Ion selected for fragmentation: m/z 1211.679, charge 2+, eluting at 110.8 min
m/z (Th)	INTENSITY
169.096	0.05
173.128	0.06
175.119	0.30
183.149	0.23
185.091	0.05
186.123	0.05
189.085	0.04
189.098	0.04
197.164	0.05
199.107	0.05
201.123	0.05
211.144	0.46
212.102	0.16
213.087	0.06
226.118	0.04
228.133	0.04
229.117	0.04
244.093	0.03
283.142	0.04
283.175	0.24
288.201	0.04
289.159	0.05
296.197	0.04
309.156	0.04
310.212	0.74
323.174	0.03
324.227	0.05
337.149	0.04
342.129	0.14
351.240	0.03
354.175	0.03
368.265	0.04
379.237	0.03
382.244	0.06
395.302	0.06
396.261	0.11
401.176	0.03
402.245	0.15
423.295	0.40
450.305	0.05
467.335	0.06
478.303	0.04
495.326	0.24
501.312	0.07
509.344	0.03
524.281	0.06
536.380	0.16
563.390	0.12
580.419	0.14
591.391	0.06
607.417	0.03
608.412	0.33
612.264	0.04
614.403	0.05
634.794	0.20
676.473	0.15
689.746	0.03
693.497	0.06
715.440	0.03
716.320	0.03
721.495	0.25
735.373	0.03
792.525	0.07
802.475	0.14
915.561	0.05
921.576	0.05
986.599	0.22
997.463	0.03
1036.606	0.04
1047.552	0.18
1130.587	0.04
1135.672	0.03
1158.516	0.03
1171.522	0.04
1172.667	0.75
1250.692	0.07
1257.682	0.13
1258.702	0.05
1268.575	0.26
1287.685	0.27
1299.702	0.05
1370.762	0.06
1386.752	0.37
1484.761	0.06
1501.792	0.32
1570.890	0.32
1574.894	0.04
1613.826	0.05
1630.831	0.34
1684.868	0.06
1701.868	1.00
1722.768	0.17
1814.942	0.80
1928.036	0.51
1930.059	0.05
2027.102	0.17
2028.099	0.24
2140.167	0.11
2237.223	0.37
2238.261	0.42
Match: (cam)-KPLVIIAEDVDGEALSTLVLNR [75%] or K(cam)PLVIIAEDVDGEALSTLVLNR [15%]
Localization is not certain.
Neutral mass: 2421.343 Da
Matched peaks for the first candidate: 173.128 int LS-CO, 175.119 y1, 183.149 int PL-CO, 186.123 b1, 189.085 int ST, 201.123 int LS, 211.144 int PL, 228.133 int LN, 283.175 b2, 289.159 y2, 310.212 int PLV, 368.265 a3, 379.237 b3-NH3, 396.261 b3, 402.245 y3, 423.295 int PLVI, 467.335 a4, 478.303 b4-NH3, 495.326 b4, 501.312 y4, 536.380 int PLVII, 580.419 a5, 591.391 b5-NH3, 607.417 int PLVIIA, 608.412 b5, 614.403 y5, 693.497 a6, 715.440 y6, 721.495 b6, 792.525 b7, 802.475 y7, 915.561 y8, 921.576 b8, 986.599 y9, 1036.606 b9, 1135.672 b10, 1172.667 y11, 1250.692 b11, 1287.685 y12, 1386.752 y13, 1484.761 y14-NH3, 1501.792 y14, 1630.831 y15, 1701.868 y16, 1814.942 y17, 1928.036 y18, 2027.102 y19, 2028.099 y19 13C, 2140.167 y20, 2237.223 y21

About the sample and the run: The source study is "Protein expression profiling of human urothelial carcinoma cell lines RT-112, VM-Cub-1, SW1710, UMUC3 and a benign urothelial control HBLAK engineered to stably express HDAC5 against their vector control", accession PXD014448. Derived from Homo sapiens. Sample details: strain: UM-UC-3; material: cultured cells; genotype: HDAC5 overexpression (lentiviral); health: urothelial carcinoma; medium: DMEM GlutaMAX with 10% fetal calf serum. For digestion, trypsin was used. The fragmentation method was HCD, and the measurements were made on Q Exactive.